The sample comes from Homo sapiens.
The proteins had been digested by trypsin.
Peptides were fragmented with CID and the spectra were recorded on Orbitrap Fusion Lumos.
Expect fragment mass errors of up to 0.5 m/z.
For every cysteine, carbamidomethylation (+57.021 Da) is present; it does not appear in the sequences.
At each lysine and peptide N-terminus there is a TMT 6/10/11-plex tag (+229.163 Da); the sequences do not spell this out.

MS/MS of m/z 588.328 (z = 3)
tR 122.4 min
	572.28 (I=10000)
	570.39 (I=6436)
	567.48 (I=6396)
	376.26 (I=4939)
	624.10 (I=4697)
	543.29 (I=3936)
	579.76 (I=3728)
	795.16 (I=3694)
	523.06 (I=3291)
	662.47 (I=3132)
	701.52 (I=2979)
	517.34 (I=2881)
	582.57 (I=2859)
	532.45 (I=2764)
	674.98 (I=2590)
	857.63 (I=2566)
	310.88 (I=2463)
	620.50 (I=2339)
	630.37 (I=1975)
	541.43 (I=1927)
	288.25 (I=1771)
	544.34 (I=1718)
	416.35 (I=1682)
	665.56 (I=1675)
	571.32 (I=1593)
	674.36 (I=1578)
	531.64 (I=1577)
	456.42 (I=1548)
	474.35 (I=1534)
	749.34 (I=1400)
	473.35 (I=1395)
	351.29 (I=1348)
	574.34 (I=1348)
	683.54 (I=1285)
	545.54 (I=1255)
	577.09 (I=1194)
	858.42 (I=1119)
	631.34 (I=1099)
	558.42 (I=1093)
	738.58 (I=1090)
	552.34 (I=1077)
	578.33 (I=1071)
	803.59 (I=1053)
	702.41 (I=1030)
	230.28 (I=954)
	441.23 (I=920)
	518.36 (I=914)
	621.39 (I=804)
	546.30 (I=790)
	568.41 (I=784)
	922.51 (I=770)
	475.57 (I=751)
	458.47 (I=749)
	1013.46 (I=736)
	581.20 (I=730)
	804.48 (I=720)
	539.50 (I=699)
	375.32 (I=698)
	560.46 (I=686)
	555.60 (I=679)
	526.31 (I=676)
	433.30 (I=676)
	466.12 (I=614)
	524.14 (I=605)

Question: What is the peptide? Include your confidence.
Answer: QFPVMTEAITQIR
Estimated confidence: confident
Runners-up: none

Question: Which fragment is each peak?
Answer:
y2 288.25
y6²⁺ 351.29
y3 416.35
b6-H2O²⁺ 458.47
y4 517.34
y4+i 518.36
b7-H2O²⁺ or y9-H2O²⁺ 523.06
b8-H2O²⁺ 558.42
b8²⁺ 567.48
a3 574.34
prec-H2O³⁺ 582.57
b9²⁺ 624.10
b10-H2O²⁺ 665.56
b10²⁺ 674.36
b4-H2O or y6-H2O 683.54
y6 or b4 701.52
b11²⁺ 738.58
b12²⁺ 795.16